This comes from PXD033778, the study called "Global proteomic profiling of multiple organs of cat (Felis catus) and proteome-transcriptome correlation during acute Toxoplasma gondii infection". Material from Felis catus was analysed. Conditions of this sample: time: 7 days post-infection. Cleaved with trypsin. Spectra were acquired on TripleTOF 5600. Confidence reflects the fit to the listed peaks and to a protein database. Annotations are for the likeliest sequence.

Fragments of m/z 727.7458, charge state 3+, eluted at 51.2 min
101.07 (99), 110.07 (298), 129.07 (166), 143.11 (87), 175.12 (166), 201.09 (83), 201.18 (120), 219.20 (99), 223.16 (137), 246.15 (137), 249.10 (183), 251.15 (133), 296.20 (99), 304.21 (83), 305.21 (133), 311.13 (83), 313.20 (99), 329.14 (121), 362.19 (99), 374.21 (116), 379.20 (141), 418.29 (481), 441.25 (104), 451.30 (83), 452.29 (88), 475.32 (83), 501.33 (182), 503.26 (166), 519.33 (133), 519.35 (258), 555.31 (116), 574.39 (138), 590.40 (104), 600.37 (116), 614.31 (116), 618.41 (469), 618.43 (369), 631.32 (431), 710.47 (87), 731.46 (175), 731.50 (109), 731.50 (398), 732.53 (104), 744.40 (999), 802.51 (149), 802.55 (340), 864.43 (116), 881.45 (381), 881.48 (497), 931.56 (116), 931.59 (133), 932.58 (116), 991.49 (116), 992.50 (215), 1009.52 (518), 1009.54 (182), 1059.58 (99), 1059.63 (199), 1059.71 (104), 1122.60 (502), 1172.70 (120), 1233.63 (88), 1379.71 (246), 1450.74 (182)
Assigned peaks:
mz,ion
246.15,y2 +AR
374.21,y3 +Q
503.26,y4 +E
631.32,y5 +Q
744.40,y6 +L
881.45,y7 +H
1009.52,y8 +Q
1122.60,y9 +I
1379.71,y11 +EQ
1450.74,y12 +A
519.35,b2 +(itraq8)-LT
618.41,b3 +V
731.50,b4 +I
802.55,b5 +A
931.59,b6 +E
1059.63,b7 +Q
1172.70,b8 +I
864.43,y7-NH3
991.49,y8-H2O
992.50,y8-NH3
1233.63,y10-NH3
501.33,b2-H2O
201.09,AE internal
311.13,AEQ-H2O internal
329.14,AEQ internal
101.07,imm Q
110.07,imm H
305.21,whole tag
Call: (itraq8)-LTVIAEQIQHLQEQAR, 0.99
Mods: an iTRAQ 8-plex tag on the N-terminus; Chemical formula: C88[13C]7H161N28[15N]O29; Precursor mass error: -3.0 ppm; Intensity explained: 55%; Backbone bonds with an ion: 13 of 15; Organism: Felis catus